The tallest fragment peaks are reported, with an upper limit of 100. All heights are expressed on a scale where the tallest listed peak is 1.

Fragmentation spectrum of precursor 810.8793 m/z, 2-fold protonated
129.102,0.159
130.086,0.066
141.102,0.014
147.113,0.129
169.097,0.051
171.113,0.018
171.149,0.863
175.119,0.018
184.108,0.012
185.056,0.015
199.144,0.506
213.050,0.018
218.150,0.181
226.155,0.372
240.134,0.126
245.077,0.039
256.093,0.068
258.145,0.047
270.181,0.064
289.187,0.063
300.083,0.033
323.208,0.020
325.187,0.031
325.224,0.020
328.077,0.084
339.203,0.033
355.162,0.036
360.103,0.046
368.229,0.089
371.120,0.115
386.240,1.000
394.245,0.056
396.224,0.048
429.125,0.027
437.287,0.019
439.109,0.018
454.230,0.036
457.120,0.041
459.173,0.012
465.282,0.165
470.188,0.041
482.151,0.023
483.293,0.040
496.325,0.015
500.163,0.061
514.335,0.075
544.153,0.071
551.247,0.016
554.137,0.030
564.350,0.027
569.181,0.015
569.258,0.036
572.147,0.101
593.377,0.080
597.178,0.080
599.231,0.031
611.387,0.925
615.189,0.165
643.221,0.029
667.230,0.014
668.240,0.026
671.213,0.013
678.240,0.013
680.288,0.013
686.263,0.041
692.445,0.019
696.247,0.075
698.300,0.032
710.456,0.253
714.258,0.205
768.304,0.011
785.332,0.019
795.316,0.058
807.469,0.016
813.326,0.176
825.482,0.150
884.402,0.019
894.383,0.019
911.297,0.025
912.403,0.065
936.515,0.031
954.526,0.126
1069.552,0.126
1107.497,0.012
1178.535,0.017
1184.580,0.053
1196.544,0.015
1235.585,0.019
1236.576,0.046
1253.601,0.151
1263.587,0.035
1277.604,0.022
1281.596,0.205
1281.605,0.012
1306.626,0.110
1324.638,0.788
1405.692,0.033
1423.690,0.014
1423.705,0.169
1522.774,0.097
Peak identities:
y1	147.113
y2	218.150
y3	289.187
y4	386.240
y5	514.335
y6	611.387
y7	710.456
y8	825.482
y9	954.526
y10	1069.552
y11	1184.580
b2	199.144
b3	270.181
b6	667.230
b8	911.297
y1-H2O	129.102
y1-NH3	130.086
y4-H2O	368.229
y8-H2O	807.469
y9-H2O	936.515
y12-H3PO4	1253.601
y13-H3PO4	1324.638
y14-H3PO4	1423.705
b4-H3PO4	339.203
b5-H3PO4	454.230
b6-H3PO4	569.258
b7-H3PO4	698.300
b8-H3PO4	813.326
b9-H3PO4	912.403
a2	171.149
internal-PA-CO	141.102
internal-PA	169.097
internal-VA	171.113
internal-PK	226.155
internal-PAA	240.134
internal-DE	245.077
internal-PKP	323.208
internal-VPK	325.224
internal-DDE	360.103
internal-PKPA	394.245
internal-DEDV	459.173
internal-PKPAA	465.282
First choice: VVAS(ph)DDEDVPKPAAK (confident)
PTMs: phosphorylation on S4
Elemental formula: C66H110N17O28P
Theoretical neutral mass: 1619.7444 Da
Precursor mass error: -0.2 ppm
Explained intensity: 74%
Backbone bonds with an ion: 13 of 14
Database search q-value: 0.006
Protein: ATP-binding cassette sub-family F member 1 (LOC118262348, A0A9R0DVW5)
Organism: Spodoptera frugiperda
Stretches of unproven order: none

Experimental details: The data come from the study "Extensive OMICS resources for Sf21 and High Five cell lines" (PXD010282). Species in the dataset: Spodoptera frugiperda and Trichoplusia ni. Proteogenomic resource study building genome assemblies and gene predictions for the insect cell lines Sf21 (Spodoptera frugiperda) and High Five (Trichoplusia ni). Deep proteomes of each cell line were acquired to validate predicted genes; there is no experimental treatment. The sample: strain: Sf21; material: cells; extract: tryptic peptides, high pH reversed-phase prefractionated; method: MaxQuant Andromeda peak list, HCD FTMS. The protease here was trypsin. The peak lists were processed by MaxQuant, which moves fragments of known charge to their 1+ m/z.